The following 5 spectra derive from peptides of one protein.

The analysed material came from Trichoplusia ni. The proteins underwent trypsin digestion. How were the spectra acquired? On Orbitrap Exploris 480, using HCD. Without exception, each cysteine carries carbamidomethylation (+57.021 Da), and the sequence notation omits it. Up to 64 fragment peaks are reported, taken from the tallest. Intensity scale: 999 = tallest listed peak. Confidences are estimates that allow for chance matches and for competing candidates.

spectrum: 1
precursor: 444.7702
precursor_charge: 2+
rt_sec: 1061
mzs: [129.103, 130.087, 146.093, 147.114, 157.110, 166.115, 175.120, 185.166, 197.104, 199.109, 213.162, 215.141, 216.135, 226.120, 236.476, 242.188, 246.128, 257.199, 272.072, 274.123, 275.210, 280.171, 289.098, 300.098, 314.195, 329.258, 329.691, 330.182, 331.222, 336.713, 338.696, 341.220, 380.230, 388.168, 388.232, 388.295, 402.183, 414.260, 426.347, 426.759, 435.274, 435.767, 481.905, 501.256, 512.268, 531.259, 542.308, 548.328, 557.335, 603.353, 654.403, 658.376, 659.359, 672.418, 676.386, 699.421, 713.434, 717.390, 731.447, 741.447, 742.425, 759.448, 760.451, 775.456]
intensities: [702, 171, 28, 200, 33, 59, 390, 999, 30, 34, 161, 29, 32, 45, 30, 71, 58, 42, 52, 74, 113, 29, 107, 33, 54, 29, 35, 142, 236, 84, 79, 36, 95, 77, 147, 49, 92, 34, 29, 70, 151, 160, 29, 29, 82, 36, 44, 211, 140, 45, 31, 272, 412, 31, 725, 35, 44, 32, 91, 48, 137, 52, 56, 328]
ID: LVQCLKK
Certainty: confident
Annotated peaks: 129.103 y1-H2O, 130.087 y1-NH3, 147.114 y1, 185.166 a2, 213.162 b2, 242.188 internal LK, 246.128 internal CL-CO, 257.199 y2-H2O, 274.123 internal CL, 275.210 y2, 289.098 internal QC, 330.182 y5-NH3 2+, 338.696 y5 2+, 341.220 b3, 388.168 internal VQC, 388.232 y6 2+, 388.295 y3, 402.183 internal QCL, 435.767 precursor-H2O 2+, 501.256 b4, 548.328 y4, 659.359 y5-NH3, 676.386 y5, 775.456 y6

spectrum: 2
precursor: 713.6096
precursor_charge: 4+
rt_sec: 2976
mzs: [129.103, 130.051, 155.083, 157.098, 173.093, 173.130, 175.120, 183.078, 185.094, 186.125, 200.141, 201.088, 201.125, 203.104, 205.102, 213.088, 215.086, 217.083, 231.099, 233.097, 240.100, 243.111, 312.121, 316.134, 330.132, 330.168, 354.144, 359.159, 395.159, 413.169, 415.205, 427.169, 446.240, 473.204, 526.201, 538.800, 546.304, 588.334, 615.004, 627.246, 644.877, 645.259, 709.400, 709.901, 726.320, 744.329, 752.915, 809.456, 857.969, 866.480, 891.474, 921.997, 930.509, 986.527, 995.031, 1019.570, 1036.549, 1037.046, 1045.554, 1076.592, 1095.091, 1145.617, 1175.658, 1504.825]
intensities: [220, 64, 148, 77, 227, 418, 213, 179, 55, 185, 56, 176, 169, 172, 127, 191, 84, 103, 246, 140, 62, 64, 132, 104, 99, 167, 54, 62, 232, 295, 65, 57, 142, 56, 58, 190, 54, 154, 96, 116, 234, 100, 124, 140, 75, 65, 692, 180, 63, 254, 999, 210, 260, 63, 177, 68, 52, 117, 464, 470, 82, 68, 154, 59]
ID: EAETMTVTEQNLSELVGKPTFKQDR
Certainty: confident
Annotated peaks: 129.103 internal VG-CO, 157.098 internal VG, 173.093 a2, 173.130 internal TV-CO, 175.120 y1, 183.078 b2-H2O, 186.125 internal GK, 201.088 b2, 201.125 internal TV, 203.104 internal ET-CO, 205.102 internal TM-CO, 213.088 internal ET-H2O, 215.086 internal TM-H2O, 217.083 internal SE, 231.099 internal ET, 233.097 internal TM, 243.111 internal QN, 312.121 b3-H2O, 330.132 b3, 330.168 internal VTE, 359.159 internal TEQ, 413.169 b4-H2O, 446.240 y7 2+, 473.204 internal TEQN, 538.800 y9 2+, 546.304 y4, 588.334 y10 2+, 644.877 y11 2+, 645.259 b6-H2O, 709.400 y12 2+, 709.901 y12 2+ 13C, 744.329 b7-H2O, 752.915 y13 2+, 809.456 y14 2+, 857.969 y15-NH3 2+, 866.480 y15 2+, 891.474 y7, 921.997 y16-NH3 2+, 930.509 y16 2+, 995.031 y17 2+, 1019.570 y8, 1036.549 y18-H2O 2+, 1037.046 y18-NH3 2+, 1045.554 y18 2+, 1076.592 y9, 1095.091 y19 2+, 1145.617 y20 2+, 1175.658 y10, 1504.825 y13

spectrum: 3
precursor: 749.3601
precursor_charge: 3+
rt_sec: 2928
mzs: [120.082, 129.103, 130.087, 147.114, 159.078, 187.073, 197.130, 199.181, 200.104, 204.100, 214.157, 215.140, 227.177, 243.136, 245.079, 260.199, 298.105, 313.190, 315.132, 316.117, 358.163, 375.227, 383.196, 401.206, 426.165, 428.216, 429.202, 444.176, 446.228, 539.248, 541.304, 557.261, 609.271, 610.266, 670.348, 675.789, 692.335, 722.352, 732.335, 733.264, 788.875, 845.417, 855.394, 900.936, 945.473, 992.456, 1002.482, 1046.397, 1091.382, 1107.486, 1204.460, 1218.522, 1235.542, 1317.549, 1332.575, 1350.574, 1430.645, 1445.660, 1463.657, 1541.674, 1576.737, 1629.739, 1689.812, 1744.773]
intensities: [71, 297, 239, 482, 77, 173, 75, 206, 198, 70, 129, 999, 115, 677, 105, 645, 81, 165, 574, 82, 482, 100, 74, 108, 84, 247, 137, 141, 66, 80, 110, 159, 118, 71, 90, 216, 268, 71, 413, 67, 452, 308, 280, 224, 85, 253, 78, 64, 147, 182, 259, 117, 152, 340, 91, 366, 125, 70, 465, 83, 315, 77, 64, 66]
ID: LEDAQIILDQDHYGMEDIK
Certainty: confident
Annotated peaks: 129.103 y1-H2O, 130.087 y1-NH3, 147.114 y1, 159.078 internal DA-CO, 187.073 internal DA, 199.181 internal II-CO, 200.104 internal AQ, 215.140 a2, 227.177 internal II, 243.136 b2, 245.079 internal ED, 260.199 y2, 298.105 internal EDA-H2O, 313.190 internal AQI, 315.132 internal DAQ, 316.117 internal EDA, 358.163 b3, 375.227 y3, 401.206 a4, 428.216 internal DAQI, 429.202 b4, 444.176 internal EDAQ, 539.248 b5-H2O, 557.261 b5, 609.271 y10-H2O 2+, 670.348 b6, 675.789 y11 2+, 692.335 y6, 732.335 y12 2+, 788.875 y13 2+, 845.417 y14 2+, 855.394 y7, 900.936 y15-NH3 2+, 992.456 y8, 1002.482 y17 2+, 1107.486 y9, 1218.522 y10-NH3, 1235.542 y10, 1332.575 y11-H2O, 1350.574 y11, 1445.660 y12-H2O, 1463.657 y12, 1576.737 y13

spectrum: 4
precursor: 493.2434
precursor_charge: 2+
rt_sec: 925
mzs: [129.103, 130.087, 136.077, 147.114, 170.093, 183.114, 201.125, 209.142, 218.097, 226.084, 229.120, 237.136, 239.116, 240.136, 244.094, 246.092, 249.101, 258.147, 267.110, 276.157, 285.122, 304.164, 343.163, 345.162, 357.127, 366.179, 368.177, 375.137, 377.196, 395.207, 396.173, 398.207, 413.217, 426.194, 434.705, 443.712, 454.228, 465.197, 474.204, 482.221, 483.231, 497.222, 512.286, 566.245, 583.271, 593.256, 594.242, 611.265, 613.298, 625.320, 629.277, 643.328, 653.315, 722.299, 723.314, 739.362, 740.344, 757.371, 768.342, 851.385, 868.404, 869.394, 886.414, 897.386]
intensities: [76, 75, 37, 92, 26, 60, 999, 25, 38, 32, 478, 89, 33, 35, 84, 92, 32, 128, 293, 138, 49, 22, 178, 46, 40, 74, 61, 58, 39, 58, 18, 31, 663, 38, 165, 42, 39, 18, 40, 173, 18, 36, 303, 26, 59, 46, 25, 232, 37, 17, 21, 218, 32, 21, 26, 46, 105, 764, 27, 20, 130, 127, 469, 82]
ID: VENMVHEK
Certainty: confident
Annotated peaks: 129.103 y1-H2O, 130.087 y1-NH3, 147.114 y1, 201.125 a2, 209.142 internal VH-CO, 218.097 internal NM-CO, 226.084 internal EN-H2O, 229.120 b2, 237.136 internal VH, 239.116 internal HE-CO, 244.094 internal EN, 246.092 internal NM, 249.101 internal HE-H2O, 258.147 y2-H2O, 267.110 internal HE, 276.157 y2, 343.163 b3, 345.162 internal NMV, 357.127 internal ENM-H2O, 366.179 internal VHE, 368.177 internal MVH, 375.137 internal ENM, 395.207 y3-H2O, 413.217 y3, 434.705 y7-H2O 2+, 443.712 y7 2+, 474.204 b4, 482.221 internal NMVH, 497.222 internal MVHE, 512.286 y4, 625.320 y5-H2O, 643.328 y5, 739.362 y6-H2O, 740.344 y6-NH3, 757.371 y6, 868.404 y7-H2O, 869.394 y7-NH3, 886.414 y7

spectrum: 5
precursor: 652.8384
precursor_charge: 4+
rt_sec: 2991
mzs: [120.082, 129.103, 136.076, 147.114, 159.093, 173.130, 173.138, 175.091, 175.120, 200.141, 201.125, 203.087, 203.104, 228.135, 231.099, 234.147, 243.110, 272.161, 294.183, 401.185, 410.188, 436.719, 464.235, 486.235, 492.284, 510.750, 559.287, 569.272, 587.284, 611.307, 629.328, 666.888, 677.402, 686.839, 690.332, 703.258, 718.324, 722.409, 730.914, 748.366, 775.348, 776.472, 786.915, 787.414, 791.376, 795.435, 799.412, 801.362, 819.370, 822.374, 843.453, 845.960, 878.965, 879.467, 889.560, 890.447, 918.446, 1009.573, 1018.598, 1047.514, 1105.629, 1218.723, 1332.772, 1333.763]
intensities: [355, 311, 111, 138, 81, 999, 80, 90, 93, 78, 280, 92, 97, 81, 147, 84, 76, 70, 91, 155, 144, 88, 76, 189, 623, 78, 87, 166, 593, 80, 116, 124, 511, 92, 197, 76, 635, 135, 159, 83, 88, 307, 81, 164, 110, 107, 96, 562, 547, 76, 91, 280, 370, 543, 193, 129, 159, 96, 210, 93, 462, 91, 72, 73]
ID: REAETMTVTEQNLSELVGKPTFK
Certainty: confident
Annotated peaks: 120.082 Imm-F, 129.103 y1-H2O, 147.114 y1, 173.130 internal TV-CO, 200.141 internal NL-CO, 201.125 internal TV, 203.104 internal ET-CO, 228.135 internal NL, 231.099 internal ET, 243.110 internal QN, 294.183 y2, 401.185 b7-H2O 2+, 410.188 b7 2+, 486.235 b4, 492.284 y4, 559.287 a5, 569.272 b5-H2O, 587.284 b5, 666.888 y12 2+, 677.402 y6, 690.332 a6, 718.324 b6, 722.409 y13-NH3 2+, 730.914 y13 2+, 776.472 y7, 786.915 y14-NH3 2+, 791.376 a7, 795.435 y14 2+, 801.362 b7-H2O, 819.370 b7, 845.960 y15 2+, 889.560 y8, 890.447 a8, 918.446 b8, 1018.598 y9, 1105.629 y10, 1218.723 y11, 1332.772 y12

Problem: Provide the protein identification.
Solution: Lon protease homolog, mitochondrial (LOC113493795, A0A7E5VH18).

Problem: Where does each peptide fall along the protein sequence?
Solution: VENMVHEK (279-286), LEDAQIILDQDHYGMEDIK (484-502), LVQCLKK (577-583), REAETMTVTEQNLSELVGKPTFK (734-756), EAETMTVTEQNLSELVGKPTFKQDR (735-759).

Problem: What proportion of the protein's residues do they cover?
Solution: They cover 6% of the protein, 60 of its 957 residues.